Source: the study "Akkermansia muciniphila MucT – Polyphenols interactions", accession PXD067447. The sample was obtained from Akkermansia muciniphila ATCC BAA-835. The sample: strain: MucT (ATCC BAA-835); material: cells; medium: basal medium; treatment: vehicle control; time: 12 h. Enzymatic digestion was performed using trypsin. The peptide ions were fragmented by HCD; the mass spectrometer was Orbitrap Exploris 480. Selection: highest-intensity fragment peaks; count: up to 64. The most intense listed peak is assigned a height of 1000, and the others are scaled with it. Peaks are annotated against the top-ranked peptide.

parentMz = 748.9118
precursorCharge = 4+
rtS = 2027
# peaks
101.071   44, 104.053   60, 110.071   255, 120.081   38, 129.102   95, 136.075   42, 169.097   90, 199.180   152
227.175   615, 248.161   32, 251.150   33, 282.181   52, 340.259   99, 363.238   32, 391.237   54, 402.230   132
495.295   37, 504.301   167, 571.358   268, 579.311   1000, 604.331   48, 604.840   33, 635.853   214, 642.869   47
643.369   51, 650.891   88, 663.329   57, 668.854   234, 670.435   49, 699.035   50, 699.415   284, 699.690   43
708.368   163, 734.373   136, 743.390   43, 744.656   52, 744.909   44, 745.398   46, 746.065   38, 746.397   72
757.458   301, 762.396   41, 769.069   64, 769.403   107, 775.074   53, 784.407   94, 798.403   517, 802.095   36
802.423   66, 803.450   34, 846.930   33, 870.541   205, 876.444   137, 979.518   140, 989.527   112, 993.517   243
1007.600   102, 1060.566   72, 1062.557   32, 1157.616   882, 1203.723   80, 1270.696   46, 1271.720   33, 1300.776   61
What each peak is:
mz,ion
571.358,y5
757.458,y7
870.541,y8
1007.600,y9
504.301,y9++
1203.723,y11
1300.776,y12
650.891,y12++
699.415,y13++
769.069,y21+++
802.095,y22+++
803.450,b6
402.230,b6++
604.331,b10++
668.854,b11++
734.373,b12++
798.403,b13++
846.930,b14++
993.517,b17++
708.368,b18+++
746.065,b19+++
775.074,b20+++
495.295,y9-H2O++
744.656,prec-NH3++++
251.150,int. HL
391.237,int. PPPV
101.071,imm Q
104.053,imm M
110.071,imm H
136.075,imm Y
744.909,prec-NH3++++ M+1
746.397,b19+++ M+1
769.403,y21+++ M+1
802.423,y22+++ M+1
Assignment: IRYRVDGALYEMQPPPVHLSVPVISR
Assignment confidence: almost certain
Chemical formula: C136H218N38O36S; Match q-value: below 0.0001; Protein: Type II secretion system protein E (Amuc_1585, B2ULL8); Location: 202-227; Species: Akkermansia muciniphila; Observed mass: 2991.618 Da; Order not fixed by the main ion series: I1-R4, G7-Y10, P16-V17, P22-R26
Likely also present: LLIPAINVNDSVTK (2+), giving b2 227.175, y2 248.161, b3 340.259, y6 663.329, y7 762.396, y8 876.444, y9 989.527, y10 1060.566, y11 1157.616, y12 1270.696